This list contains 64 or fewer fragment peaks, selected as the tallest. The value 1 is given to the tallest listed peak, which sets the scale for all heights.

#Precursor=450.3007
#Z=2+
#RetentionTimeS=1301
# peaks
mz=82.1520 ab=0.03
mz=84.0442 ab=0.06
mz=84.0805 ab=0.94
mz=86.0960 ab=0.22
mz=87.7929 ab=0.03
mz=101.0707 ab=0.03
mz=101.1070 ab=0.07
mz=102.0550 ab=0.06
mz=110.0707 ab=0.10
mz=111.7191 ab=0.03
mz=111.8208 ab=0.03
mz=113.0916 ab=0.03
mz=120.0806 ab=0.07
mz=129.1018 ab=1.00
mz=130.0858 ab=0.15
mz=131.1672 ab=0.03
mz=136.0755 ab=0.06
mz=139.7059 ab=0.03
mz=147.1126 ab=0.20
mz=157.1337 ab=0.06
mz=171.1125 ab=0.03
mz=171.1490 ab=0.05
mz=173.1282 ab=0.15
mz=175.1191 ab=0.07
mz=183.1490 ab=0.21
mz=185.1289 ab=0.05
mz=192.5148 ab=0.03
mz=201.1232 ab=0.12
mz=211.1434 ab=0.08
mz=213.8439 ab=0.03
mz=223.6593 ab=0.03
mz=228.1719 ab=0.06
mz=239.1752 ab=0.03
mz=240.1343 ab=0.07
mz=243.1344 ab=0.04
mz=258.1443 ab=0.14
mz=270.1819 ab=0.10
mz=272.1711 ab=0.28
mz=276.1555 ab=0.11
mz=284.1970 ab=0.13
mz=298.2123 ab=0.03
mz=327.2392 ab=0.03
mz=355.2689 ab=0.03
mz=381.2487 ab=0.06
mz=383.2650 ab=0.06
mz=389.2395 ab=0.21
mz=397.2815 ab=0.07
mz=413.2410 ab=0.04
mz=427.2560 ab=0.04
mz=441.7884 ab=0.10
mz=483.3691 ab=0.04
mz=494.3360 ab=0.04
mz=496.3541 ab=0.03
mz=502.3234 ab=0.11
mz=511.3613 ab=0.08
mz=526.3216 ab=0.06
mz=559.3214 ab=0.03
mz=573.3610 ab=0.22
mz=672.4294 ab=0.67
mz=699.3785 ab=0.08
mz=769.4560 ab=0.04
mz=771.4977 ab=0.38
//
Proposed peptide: KVVAILEK
ID confidence: almost certain, 99%
Other possibilities: none in contention
Modifications: none
Matched intensity: 73%
Cleavages seen: 7 of 7
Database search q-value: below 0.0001
Protein: Nucleosome assembly protein (Nap) protein (TGME49_256060, S8GBJ8)
Organism: Toxoplasma gondii
Neutral mass: 898.587 Da
Peaks accounted for: Imm-E-H2O = 84.0442, Imm-K-NH3 = 84.0805, Imm-L/I = 86.0960, a1+ = 101.1070, Imm-E = 102.0550, y1-H2O+ = 129.1018, y1-NH3+ = 130.0858, y1+ = 147.1126, b2-NH3+ = 211.1434, b2+ = 228.1719, y2-H2O+ = 258.1443, internal VVA = 270.1819, y2+ = 276.1555, internal VAI = 284.1970, internal AIL = 298.2123, b3+ = 327.2392, b4-NH3+ = 381.2487, internal VVAI = 383.2650, y3+ = 389.2395, internal VAIL = 397.2815, internal AILE = 427.2560, precursor-NH3++ = 441.7884, a5+ = 483.3691, b5-NH3+ = 494.3360, y4+ = 502.3234, b5+ = 511.3613, y5+ = 573.3610, y6+ = 672.4294, y7+ = 771.4977

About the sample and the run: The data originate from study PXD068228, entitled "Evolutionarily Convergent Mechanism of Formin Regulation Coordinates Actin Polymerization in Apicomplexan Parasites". The sample material stems from Toxoplasma gondii ME49. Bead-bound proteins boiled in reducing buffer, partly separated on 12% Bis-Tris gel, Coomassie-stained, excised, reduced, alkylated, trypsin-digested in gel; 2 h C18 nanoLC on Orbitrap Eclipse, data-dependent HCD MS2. The sample: strain: ME49; extract: in-gel tryptic digest. Protease used: trypsin. Measured on Orbitrap Eclipse.